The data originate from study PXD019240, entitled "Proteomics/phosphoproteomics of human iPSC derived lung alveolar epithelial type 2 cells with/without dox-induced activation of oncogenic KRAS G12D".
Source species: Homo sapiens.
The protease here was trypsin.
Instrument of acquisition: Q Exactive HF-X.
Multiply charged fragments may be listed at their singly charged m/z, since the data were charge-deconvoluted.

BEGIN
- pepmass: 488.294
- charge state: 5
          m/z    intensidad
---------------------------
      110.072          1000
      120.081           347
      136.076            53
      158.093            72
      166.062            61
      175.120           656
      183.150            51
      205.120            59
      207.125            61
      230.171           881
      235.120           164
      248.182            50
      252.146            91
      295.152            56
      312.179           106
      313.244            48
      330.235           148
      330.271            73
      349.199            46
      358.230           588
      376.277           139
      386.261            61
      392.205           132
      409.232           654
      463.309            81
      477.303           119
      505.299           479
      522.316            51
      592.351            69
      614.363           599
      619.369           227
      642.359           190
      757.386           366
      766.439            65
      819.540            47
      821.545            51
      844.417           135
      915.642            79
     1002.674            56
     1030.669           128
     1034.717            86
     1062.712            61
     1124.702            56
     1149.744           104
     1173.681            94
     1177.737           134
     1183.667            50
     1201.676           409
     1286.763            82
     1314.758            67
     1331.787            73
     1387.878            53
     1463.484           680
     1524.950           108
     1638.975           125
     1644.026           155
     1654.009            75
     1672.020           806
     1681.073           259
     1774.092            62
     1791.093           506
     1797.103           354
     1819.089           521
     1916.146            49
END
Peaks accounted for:
175.120 → y_1
312.179 → y_2
409.232 → y_3
205.120 → y_3²⁺
522.316 → y_4
619.369 → y_5
766.439 → y_6
1681.073 → y_10
358.230 → b_1
505.299 → b_2
642.359 → b_3
757.386 → b_4
844.417 → b_5
1201.676 → b_6
1314.758 → b_7
1672.020 → b_8
1819.089 → b_9
1916.146 → b_10
158.093 → y_1-NH3
295.152 → y_2-NH3
392.205 → y_3-NH3
1183.667 → b_6-H2O
1654.009 → b_8-H2O
330.235 → a_1
477.303 → a_2
614.363 → a_3
1173.681 → a_6
1286.763 → a_7
1644.026 → a_8
1791.093 → a_9
207.125 → PH-CO internal
235.120 → PH internal
915.642 → SK[TMT6plex]IK[TMT6plex] internal
110.072 → imm H
120.081 → imm F
230.171 → intact tag
Peptide matches:
1. [TMT6plex]-QFHDSK[TMT6plex]IK[TMT6plex]FPLPHR: confident, 99%
Modifications: a TMT 6/10/11-plex tag on the N-terminus, a TMT 6/10/11-plex tag on K6 and a TMT 6/10/11-plex tag on K8
Monoisotopic mass: 2436.4363 Da
Organism: Homo sapiens
Precursor neutral mass: 2436.434 Da